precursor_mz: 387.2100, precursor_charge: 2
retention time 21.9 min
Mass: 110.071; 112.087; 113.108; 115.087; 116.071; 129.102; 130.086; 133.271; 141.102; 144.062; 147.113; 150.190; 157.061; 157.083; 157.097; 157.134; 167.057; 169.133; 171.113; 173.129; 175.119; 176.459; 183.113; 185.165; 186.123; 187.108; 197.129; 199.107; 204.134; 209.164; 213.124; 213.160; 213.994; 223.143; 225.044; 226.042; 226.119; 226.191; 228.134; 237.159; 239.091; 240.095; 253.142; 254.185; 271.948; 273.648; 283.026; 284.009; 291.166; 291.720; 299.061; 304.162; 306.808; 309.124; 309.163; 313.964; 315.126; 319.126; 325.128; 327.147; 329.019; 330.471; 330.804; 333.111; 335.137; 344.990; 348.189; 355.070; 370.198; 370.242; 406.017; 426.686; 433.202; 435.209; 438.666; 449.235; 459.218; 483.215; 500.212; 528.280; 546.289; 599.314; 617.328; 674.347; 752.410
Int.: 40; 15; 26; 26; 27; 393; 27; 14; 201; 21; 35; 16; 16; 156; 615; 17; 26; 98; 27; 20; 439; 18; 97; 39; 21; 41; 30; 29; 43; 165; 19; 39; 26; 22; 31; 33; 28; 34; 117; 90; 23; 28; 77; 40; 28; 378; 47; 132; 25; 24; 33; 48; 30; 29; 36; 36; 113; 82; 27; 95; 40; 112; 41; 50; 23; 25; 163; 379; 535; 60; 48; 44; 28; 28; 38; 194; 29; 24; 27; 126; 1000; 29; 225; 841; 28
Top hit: VGAPTGSGK [confident, 99%]
Chemical formula: C32H56N10O12; Error: -3.2 ppm; Intensity explained: 51%; Bonds covered: 8 of 8; Protein: U5 small nuclear ribonucleoprotein 200 kDa helicase (SNRNP200, O75643); Residues: 1348-1356; Measured neutral mass: 772.405 Da; Order taken from the database: none
Assignments: {"129.10": "a2", "130.09": "y1-NH3", "147.11": "y1", "157.10": "b2", "171.11": "internal PT-CO", "186.12": "y2-H2O", "187.11": "y2-NH3", "199.11": "internal PT", "204.13": "y2", "226.12": "internal GAP", "228.13": "b3", "273.65": "y6++", "291.17": "y3", "309.16": "y7++", "348.19": "y4", "449.24": "y5", "528.28": "y6-H2O", "546.29": "y6", "599.31": "y7-H2O", "617.33": "y7", "674.35": "y8"}

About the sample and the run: In terms of species, the sample is from Homo sapiens. Fragment ions were generated by HCD.